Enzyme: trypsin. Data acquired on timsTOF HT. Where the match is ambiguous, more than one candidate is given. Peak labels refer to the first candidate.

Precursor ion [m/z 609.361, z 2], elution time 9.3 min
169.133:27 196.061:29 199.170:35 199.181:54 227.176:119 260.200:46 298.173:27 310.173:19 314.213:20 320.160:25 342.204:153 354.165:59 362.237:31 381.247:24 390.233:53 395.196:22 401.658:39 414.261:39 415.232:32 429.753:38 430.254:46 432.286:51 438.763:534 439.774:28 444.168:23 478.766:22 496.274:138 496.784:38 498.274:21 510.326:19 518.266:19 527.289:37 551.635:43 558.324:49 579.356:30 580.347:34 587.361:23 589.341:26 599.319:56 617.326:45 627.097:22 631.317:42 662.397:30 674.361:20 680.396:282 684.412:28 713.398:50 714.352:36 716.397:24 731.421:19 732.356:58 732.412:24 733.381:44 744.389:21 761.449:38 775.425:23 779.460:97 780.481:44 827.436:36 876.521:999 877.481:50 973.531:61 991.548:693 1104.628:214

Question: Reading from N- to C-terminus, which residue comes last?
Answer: K, that is, lysine.

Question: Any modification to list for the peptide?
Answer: Modifications to report: none.

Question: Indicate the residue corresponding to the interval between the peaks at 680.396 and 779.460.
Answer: The match is valine (V): gap 99.064, residue mass 99.068.

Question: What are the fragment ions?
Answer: y2 +IK at 260.200, y4 +AT at 432.286, y5 +F at 579.356, y6 +T at 680.396, y7 +V at 779.460, y7 2+ at 390.233, y8 +P at 876.521, y8 2+ at 438.763, y9 +D at 991.548, y9 2+ at 496.274, y10 +L at 1104.628, b2 +IL at 227.176, b3 +D at 342.204, y6-H2O at 662.397, y7-H2O at 761.449, y8-H2O 2+ at 429.753, y8-NH3 2+ at 430.254, y9-H2O at 973.531, a2 at 199.181, a3 at 314.213, int. TFA at 320.160

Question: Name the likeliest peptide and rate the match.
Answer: ILDPVTFATIK
Conf.: 0.99

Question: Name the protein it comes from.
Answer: WSC domain-containing protein (CHGG_01538, Q2HE16), residues 696 to 706.

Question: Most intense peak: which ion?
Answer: What appears at m/z 876.521 is y8, namely the last 8 residues (PVTFATIK), charge 1+.